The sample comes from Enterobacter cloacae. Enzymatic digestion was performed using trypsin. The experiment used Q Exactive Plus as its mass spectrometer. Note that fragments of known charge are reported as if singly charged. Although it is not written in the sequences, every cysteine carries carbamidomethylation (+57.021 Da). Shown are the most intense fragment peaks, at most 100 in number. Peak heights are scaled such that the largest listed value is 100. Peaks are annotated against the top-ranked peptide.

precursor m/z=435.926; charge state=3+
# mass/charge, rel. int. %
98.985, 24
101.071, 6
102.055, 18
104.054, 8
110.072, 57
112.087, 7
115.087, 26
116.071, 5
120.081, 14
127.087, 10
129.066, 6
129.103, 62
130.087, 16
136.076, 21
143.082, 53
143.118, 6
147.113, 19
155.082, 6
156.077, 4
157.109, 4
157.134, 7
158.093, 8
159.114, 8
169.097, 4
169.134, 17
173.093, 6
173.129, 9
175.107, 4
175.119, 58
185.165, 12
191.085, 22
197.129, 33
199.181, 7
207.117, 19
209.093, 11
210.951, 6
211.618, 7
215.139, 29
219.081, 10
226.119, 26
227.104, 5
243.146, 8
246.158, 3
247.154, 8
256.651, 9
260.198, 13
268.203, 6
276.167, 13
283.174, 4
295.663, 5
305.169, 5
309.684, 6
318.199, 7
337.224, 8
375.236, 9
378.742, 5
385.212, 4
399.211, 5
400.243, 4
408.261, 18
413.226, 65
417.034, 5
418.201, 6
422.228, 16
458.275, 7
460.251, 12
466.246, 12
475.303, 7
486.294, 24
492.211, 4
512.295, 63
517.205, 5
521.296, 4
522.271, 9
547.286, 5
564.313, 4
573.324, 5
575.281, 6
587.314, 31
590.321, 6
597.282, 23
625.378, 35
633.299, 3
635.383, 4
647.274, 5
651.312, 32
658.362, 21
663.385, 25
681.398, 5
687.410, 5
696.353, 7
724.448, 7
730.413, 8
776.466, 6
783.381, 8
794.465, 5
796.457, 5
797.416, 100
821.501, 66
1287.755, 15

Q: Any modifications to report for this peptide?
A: No, nothing to report.

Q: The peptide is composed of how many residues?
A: Length: 11 residues.

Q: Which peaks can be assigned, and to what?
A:
102.055: a1
110.072: H immonium
112.087: R-NH3 immonium
157.109: y1-H2O
158.093: y1-NH3
175.119: y1
207.117: y3^2
215.139: a2
256.651: y4^2
276.167: y2
413.226: y3
475.303: y8^2
512.295: y4
564.313: b5-H2O
625.378: y5
663.385: b6-H2O
681.398: b6
724.448: y6
776.466: b7-H2O
821.501: y7

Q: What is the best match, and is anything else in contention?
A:
* ELNKPVIVHTR | 0.99

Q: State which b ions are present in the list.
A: b6.

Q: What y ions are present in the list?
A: y1, y2, y3, y4, y5, y6, y7 and y8.